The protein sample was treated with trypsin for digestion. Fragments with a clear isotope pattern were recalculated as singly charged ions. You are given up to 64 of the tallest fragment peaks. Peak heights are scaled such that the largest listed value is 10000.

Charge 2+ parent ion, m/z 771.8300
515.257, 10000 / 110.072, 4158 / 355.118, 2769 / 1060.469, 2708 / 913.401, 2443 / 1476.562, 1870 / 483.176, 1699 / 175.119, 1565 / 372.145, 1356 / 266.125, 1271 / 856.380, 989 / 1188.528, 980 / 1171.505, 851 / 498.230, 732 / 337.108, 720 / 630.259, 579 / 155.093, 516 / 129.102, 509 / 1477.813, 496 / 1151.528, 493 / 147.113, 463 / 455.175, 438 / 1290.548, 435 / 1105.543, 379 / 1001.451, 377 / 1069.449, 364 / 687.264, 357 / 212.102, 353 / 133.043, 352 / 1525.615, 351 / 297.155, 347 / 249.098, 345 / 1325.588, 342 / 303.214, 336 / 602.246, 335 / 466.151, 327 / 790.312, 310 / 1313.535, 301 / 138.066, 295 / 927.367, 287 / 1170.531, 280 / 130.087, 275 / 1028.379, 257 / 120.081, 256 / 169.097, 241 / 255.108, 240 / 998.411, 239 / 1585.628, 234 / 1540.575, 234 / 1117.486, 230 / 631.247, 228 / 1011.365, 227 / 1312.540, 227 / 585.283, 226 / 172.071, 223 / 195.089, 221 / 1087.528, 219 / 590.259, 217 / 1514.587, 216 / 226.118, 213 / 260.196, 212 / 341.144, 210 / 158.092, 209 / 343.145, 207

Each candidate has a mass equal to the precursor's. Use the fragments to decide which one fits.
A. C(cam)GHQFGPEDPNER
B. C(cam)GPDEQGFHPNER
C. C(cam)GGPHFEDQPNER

The answer is A. Number of matched b and y ions: 11 for A, 4 for B and 5 for C.

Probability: 90%
Labelled peaks: 515.26: y4; 110.07: Imm-H; 355.12: b3; 1060.47: y9; 913.40: y8; 483.18: b4; 175.12: y1; 266.13: internal HQ; 856.38: y7; 1188.53: y10; 1171.51: y10-NH3; 498.23: y4-NH3; 337.11: b3-H2O; 687.26: b6; 212.10: internal PN; 133.04: a1; 1325.59: y11; 466.15: b4-NH3; 1028.38: b9; 120.08: Imm-F; 1011.37: b9-NH3; 195.09: internal GH; 341.14: internal PNE; 158.09: y1-NH3